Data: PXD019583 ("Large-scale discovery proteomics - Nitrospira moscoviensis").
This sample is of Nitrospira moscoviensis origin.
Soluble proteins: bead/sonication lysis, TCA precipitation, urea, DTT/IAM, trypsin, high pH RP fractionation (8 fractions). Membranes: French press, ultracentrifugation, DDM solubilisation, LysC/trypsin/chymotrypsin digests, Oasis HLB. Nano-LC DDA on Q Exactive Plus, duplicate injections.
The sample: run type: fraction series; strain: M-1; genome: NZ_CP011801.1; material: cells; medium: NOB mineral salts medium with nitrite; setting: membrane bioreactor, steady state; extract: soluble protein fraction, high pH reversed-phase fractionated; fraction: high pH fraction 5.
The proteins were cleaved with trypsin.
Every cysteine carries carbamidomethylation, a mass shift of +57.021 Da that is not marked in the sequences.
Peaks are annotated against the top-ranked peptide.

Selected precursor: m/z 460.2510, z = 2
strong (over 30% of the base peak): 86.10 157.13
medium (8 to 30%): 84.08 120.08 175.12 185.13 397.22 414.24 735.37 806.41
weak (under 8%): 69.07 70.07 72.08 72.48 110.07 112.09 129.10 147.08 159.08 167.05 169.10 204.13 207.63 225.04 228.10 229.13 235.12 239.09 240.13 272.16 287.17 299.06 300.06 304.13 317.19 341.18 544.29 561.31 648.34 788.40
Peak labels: 175.12 -> y1 | 317.19 -> y3 | 414.24 -> y4 | 207.63 -> y4^2 | 561.31 -> y5 | 648.34 -> y6 | 735.37 -> y7 | 806.41 -> y8 | 185.13 -> b2 | 272.16 -> b3 | 229.13 -> y2-17 | 397.22 -> y4-17 | 544.29 -> y5-17 | 788.40 -> y8-18 | 341.18 -> b4-18 | 157.13 -> a2 | 159.08 -> int. AS | 169.10 -> int. PA | 240.13 -> int. PAA | 70.07 -> Imm-P | 86.10 -> Imm-L/I | 112.09 -> Imm-R-17 | 120.08 -> Imm-F
Shortlist:
1. IASSFPAAR [almost certain]
Modified residues: none
Elemental formula: C41H66N12O12
Precursor error: -5.3 ppm
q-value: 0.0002
Protein's organism: Nitrospira moscoviensis
Measured neutral mass: 918.487 Da